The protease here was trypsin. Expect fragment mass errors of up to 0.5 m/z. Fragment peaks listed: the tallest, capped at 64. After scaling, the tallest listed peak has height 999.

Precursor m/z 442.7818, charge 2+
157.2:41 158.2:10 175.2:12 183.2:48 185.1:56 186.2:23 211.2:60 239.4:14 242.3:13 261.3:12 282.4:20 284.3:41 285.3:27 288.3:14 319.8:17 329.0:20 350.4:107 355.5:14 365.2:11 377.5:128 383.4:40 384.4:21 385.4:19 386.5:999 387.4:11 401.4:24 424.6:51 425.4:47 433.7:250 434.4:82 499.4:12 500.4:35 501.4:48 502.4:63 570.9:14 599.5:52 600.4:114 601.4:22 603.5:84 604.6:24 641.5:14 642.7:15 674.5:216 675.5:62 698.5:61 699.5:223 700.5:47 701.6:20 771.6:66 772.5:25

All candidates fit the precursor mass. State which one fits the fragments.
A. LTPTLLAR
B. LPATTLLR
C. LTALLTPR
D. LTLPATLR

Result: B, LPATTLLR. For the b and y ions, the match counts are 3 for A, 11 for B, 4 for C and 5 for D.

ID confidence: confident, 99%
Peaks accounted for: 157.2: y1-H2O; 175.2: y1; 183.2: a2; 211.2: b2; 282.4: b3; 288.3: y2; 377.5: y7-H2O++; 386.5: y7++; 401.4: y3; 433.7: p-H2O++; 502.4: y4; 603.5: y5; 604.6: y5 isotope; 674.5: y6; 675.5: y6 isotope; 771.6: y7; 772.5: y7 isotope